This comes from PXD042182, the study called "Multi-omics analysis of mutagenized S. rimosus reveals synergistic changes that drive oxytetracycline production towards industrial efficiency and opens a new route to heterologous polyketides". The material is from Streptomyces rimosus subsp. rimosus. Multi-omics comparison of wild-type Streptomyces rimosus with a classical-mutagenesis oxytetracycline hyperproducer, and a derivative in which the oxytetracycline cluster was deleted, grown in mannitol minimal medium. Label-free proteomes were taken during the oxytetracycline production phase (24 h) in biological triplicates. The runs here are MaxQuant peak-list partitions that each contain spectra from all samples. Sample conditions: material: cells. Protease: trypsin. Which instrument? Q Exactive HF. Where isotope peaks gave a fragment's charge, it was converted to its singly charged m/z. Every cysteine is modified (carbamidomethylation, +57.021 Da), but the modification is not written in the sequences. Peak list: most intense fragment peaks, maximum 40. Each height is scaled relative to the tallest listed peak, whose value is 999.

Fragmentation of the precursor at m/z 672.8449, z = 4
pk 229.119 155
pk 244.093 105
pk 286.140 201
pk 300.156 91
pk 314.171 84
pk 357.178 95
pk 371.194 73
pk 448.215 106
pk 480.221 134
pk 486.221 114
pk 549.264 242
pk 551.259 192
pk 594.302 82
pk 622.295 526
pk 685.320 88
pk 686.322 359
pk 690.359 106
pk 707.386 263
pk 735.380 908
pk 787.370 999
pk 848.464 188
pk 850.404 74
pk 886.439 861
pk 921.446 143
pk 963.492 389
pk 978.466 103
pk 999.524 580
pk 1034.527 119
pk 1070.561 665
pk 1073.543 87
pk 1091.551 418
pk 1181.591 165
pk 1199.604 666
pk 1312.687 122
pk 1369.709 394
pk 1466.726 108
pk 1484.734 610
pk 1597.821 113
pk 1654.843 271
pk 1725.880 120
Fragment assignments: int(LD) at 229.12; int(DAG) at 244.09; int(GLD) at 286.14; int(LDA) at 300.16; int(LEA) at 314.17; int(LDAG) at 357.18; int(GLEA) at 371.19; y4 at 448.22; b5 at 480.22; y5 at 549.26; b6 at 551.26; a7 at 594.30; b7 at 622.30; y6 at 686.32; a8 at 707.39; b8 at 735.38; y7 at 787.37; b9 at 848.46; y8 at 886.44; b10 at 963.49; y9 at 999.52; b11 at 1034.53; y10 at 1070.56; b12-H2O at 1073.54; b12 at 1091.55; y11-H2O at 1181.59; y11 at 1199.60; y12 at 1312.69; y13 at 1369.71; y14-H2O at 1466.73; y14 at 1484.73; y15 at 1597.82; y16 at 1654.84; y17 at 1725.88
Candidate peptides:
* GDGHLAALLDAGLDGLEALVTHTASDR, 99%
Mods: none; Molecular formula: C114H186N34O41; Matched intensity: 94%; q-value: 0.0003; Protein match: SalK (SRIMR7_05920, A0ABY3YUM4); Location: 168-194; Organism: Streptomyces rimosus; Precursor neutral mass: 2687.350 Da; Stretches of unproven order: G1-L5, A24-R27